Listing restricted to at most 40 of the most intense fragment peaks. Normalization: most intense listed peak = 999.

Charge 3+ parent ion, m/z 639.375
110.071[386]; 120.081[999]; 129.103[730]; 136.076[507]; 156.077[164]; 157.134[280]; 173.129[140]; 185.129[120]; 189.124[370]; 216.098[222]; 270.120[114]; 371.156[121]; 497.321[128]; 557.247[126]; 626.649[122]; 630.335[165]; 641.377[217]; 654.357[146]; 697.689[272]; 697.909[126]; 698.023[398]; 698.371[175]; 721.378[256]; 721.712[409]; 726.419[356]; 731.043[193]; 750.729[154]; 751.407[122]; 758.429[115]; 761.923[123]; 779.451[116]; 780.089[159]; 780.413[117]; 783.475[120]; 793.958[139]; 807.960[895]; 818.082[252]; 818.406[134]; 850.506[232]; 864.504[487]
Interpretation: RNIILGKSHYVLYGLVA
Match probability: 90%
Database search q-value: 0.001 | Protein: 26S proteasome non-ATPase regulatory subunit 2 (PSMD2, Q13200) | Organism: Homo sapiens | Precursor neutral mass: 1915.103 Da | Order taken from the database: R1-I4, L5-V11, L12-Y13, V16-A17
Assignments:
110.071[386] imm(H); 120.081[999] ?; 129.103[730] ?; 136.076[507] imm(Y); 156.077[164] ?; 157.134[280] ?; 173.129[140] ?; 185.129[120] ?; 189.124[370] y2; 216.098[222] ?; 270.120[114] ?; 371.156[121] ?; 497.321[128] b4; 557.247[126] ?; 626.649[122] ?; 630.335[165] ?; 641.377[217] b11(2+); 654.357[146] ?; 697.689[272] ?; 697.909[126] ?; 698.023[398] ?; 698.371[175] ?; 721.378[256] ?; 721.712[409] ?; 726.419[356] ?; 731.043[193] ?; 750.729[154] ?; 751.407[122] ?; 758.429[115] y14-NH3(2+); 761.923[123] ?; 779.451[116] b13(2+); 780.089[159] ?; 780.413[117] ?; 783.475[120] ?; 793.958[139] ?; 807.960[895] b14(2+); 818.082[252] ?; 818.406[134] ?; 850.506[232] ?; 864.504[487] b15(2+)

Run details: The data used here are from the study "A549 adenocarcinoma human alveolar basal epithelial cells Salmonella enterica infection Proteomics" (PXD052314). Organisms in this study: Escherichia coli and Homo sapiens. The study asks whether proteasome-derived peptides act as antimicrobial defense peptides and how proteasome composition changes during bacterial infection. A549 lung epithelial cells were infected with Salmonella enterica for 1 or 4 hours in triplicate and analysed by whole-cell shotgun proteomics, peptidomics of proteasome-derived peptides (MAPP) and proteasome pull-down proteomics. The sample: strain: A549; material: cells. Digestion protocol: none (no protease). Instrument used: Orbitrap Exploris 480. Fragmentation used: HCD.